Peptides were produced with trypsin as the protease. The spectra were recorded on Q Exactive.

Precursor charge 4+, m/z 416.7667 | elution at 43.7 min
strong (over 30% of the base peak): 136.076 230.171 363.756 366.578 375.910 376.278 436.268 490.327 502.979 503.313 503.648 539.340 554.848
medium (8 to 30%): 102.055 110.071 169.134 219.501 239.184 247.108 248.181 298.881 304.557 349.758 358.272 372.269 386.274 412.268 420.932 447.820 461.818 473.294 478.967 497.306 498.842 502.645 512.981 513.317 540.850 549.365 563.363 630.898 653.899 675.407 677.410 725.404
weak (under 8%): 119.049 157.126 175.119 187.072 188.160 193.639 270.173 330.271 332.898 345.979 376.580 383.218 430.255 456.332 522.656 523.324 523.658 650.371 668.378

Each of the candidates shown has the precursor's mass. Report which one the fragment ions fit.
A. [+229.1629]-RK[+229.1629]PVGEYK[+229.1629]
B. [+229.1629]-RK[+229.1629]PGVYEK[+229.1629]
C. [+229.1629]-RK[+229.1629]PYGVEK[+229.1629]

A fits best. How many b and y ions match? 12 for A, 7 for B and 4 for C.

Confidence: 99%
Ion assignments: y1 376.278, y2 539.340, y2^2 270.173, y3 668.378, y4 725.404, b1 386.274, b1^2 193.639, b2^2 372.269, b5^2 498.842, b5^3 332.898, b6^2 563.363, b6^3 375.910, y3-H2O 650.371, y7-H2O^2 630.898, b2-NH3^2 363.756, b4-NH3^2 461.818, b5-NH3^2 490.327, b6-NH3^2 554.848, a1 358.272, prec-H2O^4 412.268, internal-GE 187.072, immonium E 102.055, immonium Y 136.076, tag ion 230.171